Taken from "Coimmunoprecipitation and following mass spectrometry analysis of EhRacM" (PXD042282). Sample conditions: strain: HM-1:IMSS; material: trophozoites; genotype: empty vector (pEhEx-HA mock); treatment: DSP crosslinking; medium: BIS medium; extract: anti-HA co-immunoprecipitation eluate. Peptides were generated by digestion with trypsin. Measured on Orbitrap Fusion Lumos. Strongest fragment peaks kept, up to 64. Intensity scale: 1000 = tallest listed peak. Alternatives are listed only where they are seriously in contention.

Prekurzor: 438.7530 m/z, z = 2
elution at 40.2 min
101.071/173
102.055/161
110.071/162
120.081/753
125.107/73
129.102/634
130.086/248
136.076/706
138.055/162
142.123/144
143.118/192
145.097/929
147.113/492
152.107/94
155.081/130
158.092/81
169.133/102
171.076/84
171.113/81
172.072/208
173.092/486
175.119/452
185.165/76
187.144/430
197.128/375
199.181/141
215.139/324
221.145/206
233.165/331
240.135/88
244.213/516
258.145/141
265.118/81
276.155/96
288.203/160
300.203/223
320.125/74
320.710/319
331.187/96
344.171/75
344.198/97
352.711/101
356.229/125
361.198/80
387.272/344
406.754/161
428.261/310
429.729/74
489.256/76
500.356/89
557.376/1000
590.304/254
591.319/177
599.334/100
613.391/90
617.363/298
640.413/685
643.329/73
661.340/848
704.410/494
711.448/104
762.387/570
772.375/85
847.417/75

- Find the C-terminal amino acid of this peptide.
  Arginine, i.e. R.

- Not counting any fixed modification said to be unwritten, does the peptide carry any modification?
  Yes, list oxidation on M3.

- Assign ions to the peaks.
  145.097,a2
155.081,b2-H2O
158.092,y1-NH3
173.092,b2
175.119,y1
288.203,y2
320.125,b3
320.710,y6-CH4SO(2+)
344.198,y6-NH3(2+)
352.711,y6(2+)
387.272,y3
406.754,parent-CH4SO(2+)
500.356,y4
557.376,y5
640.413,y6-CH4SO
704.410,y6
711.448,y7-CH4SO

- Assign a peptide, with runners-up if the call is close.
  TAM(+15.99)GIVLR (99%)

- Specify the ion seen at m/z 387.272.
  Peak at m/z 387.272, assigned y3: the last 3 residues (VLR), charge 1+.

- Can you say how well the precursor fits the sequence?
  That is an error of +1.8 ppm, since the calculated m/z is 438.7522.

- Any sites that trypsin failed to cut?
  Missed sites: 0.